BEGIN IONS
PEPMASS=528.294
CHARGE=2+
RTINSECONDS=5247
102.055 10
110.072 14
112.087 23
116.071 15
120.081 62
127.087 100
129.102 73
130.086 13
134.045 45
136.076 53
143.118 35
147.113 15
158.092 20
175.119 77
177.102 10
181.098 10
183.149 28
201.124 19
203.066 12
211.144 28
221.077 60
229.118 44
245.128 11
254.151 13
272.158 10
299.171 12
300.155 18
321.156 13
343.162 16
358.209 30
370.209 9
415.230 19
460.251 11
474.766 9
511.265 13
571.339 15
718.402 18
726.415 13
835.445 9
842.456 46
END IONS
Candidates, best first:
1. (+57.02)-RPFIFYR (confidence 80%)
Measured neutral mass: 1054.573 Da
Fragment matches: y1 175.119, Imm-F 120.081, Imm-Y 136.076, y6 842.456, Imm-R-NH3 112.087, y1-NH3 158.092, b5 718.402, b4 571.339, y2-NH3 321.156

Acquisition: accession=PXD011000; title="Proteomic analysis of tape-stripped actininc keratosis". organism=Homo sapiens. Protease: trypsin. MS2 spectra: HCD, acquired on Q Exactive.